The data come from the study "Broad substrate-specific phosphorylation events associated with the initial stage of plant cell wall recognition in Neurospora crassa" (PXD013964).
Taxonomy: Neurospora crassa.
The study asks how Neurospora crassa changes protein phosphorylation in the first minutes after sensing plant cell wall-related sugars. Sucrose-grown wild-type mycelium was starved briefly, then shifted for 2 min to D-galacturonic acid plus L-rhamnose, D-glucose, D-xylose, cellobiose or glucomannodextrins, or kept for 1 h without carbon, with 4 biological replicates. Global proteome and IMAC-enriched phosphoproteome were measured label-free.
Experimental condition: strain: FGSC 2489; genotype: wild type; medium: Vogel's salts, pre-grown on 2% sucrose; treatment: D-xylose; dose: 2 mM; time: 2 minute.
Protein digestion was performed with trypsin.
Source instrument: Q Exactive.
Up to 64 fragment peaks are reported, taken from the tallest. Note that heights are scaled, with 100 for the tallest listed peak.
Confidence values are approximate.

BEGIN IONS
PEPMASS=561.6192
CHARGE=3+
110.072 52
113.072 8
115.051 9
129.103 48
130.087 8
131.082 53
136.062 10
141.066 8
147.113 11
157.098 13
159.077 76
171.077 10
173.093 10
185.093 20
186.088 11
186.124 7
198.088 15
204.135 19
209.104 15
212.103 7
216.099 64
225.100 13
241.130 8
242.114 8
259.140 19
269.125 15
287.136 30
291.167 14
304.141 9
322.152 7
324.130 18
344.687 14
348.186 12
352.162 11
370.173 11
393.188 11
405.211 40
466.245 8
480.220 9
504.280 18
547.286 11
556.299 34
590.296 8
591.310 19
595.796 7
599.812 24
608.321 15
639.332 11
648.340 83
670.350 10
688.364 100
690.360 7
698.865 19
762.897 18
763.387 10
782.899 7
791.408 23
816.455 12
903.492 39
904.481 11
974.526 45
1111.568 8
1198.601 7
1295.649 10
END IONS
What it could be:
- TGGATPSHASKPSVGGSGK, 0.99
Matched intensity: 89%
Bond coverage: 18 of 18
Measured neutral mass: 1681.836 Da
Stretches of unproven order: none
Peaks accounted for: y1 +K = 147.113 | y2 +G = 204.135 | y3 +S = 291.167 | y4 +G = 348.186 | y5 +G = 405.211 | y6 +V = 504.280 | y7 +S = 591.310 | y8 +P = 688.364 | y8^2 = 344.687 | y9 +K = 816.455 | y10 +S = 903.492 | y11 +A = 974.526 | y12^2 +H = 556.299 | y13^2 +S = 599.812 | y14^2 +P = 648.340 | y15^2 +T = 698.865 | y17^2 +GA = 762.897 | y18^2 +G = 791.408 | b2 +TG = 159.077 | b3 +G = 216.099 | b4 +A = 287.136 | b13^2 = 590.296 | y1-H2O = 129.103 | y1-NH3 = 130.087 | y2-H2O = 186.124 | y8-H2O = 670.350 | y12-H2O^2 = 547.286 | y14-H2O^2 = 639.332 | y15-NH3^2 = 690.360 | y18-NH3^2 = 782.899 | b2-H2O = 141.066 | b3-H2O = 198.088 | b4-H2O = 269.125 | b5-H2O = 370.173 | a2 = 131.082 | a4 = 259.140 | internal GG = 115.051 | internal VG = 157.098 | internal AT = 173.093 | internal PS = 185.093 | internal GGA = 186.088 | internal HA = 209.104 | internal SH = 225.100 | internal PSH-H2O = 304.141 | internal PSH = 322.152 | internal PSHA = 393.188 | internal PSHAS = 480.220 | internal PSHASK = 608.321 | H immonium = 110.072